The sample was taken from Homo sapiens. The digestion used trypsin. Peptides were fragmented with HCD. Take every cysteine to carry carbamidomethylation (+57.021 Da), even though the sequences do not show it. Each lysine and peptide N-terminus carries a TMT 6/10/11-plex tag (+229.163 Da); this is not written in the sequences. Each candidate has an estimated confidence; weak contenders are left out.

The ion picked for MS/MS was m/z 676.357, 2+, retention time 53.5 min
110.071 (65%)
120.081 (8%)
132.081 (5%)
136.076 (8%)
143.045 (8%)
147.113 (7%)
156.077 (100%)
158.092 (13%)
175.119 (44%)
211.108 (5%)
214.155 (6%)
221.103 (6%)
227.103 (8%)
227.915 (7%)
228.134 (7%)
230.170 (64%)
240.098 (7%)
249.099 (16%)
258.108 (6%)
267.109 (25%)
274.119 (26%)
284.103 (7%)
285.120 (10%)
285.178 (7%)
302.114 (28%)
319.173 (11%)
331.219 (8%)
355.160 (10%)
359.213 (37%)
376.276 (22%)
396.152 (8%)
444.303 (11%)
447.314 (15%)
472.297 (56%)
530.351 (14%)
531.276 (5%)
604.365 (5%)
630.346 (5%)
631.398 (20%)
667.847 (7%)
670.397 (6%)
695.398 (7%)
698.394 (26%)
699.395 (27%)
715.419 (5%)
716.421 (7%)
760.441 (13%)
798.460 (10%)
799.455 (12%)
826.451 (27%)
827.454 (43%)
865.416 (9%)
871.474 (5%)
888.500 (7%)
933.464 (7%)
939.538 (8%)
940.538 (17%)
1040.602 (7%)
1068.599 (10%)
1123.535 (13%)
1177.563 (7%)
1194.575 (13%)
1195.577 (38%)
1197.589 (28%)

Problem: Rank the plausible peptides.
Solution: ELPEQLQEH
ID confidence: 99%
Other possibilities: none in contention

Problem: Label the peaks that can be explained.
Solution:
- 110.071: Imm-H
- 156.077: y1
- 230.170: intact tag
- 267.109: y2-H2O
- 285.120: y2
- 331.219: a1
- 355.160: internal PEQ
- 359.213: b1
- 396.152: y3-NH3
- 444.303: a2
- 472.297: b2
- 667.847: prec-NH3^2
- 670.397: a4
- 698.394: b4
- 798.460: a5
- 826.451: b5
- 939.538: b6